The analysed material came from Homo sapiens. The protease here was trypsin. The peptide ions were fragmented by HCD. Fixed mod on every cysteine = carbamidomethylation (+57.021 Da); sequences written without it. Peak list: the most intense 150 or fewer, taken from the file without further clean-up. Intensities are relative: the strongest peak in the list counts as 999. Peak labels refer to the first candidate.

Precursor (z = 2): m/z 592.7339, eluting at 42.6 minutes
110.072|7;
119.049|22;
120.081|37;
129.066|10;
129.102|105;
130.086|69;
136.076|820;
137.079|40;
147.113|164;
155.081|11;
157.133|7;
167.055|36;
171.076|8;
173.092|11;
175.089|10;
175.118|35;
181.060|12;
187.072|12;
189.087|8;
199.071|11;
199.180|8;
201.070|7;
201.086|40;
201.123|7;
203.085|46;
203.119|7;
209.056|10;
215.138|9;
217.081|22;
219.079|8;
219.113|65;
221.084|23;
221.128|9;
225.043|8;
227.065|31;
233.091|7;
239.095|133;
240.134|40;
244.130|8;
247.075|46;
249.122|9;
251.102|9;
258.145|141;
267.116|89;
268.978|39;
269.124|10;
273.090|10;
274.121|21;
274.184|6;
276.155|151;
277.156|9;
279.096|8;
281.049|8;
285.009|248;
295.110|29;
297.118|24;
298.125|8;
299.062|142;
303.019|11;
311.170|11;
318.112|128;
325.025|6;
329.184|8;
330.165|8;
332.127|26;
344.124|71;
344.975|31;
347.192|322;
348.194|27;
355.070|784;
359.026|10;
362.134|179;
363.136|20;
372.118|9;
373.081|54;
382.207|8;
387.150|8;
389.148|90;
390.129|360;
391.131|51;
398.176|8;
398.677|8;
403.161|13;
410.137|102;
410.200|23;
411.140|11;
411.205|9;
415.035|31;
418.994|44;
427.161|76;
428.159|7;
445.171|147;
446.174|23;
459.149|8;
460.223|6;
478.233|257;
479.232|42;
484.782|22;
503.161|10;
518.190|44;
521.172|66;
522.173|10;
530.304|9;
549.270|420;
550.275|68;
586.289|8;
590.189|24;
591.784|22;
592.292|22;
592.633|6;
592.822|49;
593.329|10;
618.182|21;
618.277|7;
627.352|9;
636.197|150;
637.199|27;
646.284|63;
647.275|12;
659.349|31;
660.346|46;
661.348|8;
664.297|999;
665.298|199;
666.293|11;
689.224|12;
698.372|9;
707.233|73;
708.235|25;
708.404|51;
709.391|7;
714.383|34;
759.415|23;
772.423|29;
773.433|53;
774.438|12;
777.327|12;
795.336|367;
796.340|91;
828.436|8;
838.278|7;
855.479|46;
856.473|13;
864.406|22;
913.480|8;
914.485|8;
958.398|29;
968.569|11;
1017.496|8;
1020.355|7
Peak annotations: 147.113 [y1], 276.155 [y2], 347.192 [y3], 478.233 [y4], 549.270 [y5], 664.297 [y6], 795.336 [y7], 398.176 [y7^2], 958.398 [y8], 227.065 [b2], 390.129 [b3], 521.172 [b4], 636.197 [b5], 707.233 [b6], 838.278 [b7], 129.102 [y1-18], 130.086 [y1-17], 258.145 [y2-18], 329.184 [y3-18], 330.165 [y3-17], 460.223 [y4-18], 646.284 [y6-18], 647.275 [y6-17], 777.327 [y7-18], 209.056 [b2-18], 372.118 [b3-18], 503.161 [b4-18], 618.182 [b5-18], 689.224 [b6-18], 199.071 [a2], 362.134 [a3], 173.092 [AE-28 internal], 175.089 [AM-28 internal], 187.072 [DA internal], 201.086 [AE internal], 203.085 [AM internal], 219.079 [MD-28 internal], 247.075 [MD internal], 251.102 [DY-28 internal], 267.116 [YM-28 internal], 274.121 [AMA internal], 279.096 [DY internal], 295.110 [YM internal], 318.112 [MDA internal], 332.127 [MAE internal], 389.148 [DAMA internal], 403.161 [AMAE internal], 410.137 [DYM internal], 136.076 [imm. Y], 137.079 [imm. Y+i], 277.156 [y2+i], 348.194 [y3+i], 363.136 [a3+i], 391.131 [b3+i], 398.677 [y7^2+i], 411.140 [DYM internal+i], 479.232 [y4+i], 522.173 [b4+i], 550.275 [y5+i], 637.199 [b5+i], 665.298 [y6+i], 708.235 [b6+i], 796.340 [y7+i]
Top candidate: (-17.03)-QDYMDAMAEK
P(correct): 99%
Molecular formula: C49H73N11O19S2; Calculated monoisotopic mass: 1183.4526 Da; Error: +0.6 ppm; Share of listed intensity explained: 67%; Bonds covered: 8 of 9; Neutral mass: 1183.453 Da; Residues the ladder does not order: Q1-D2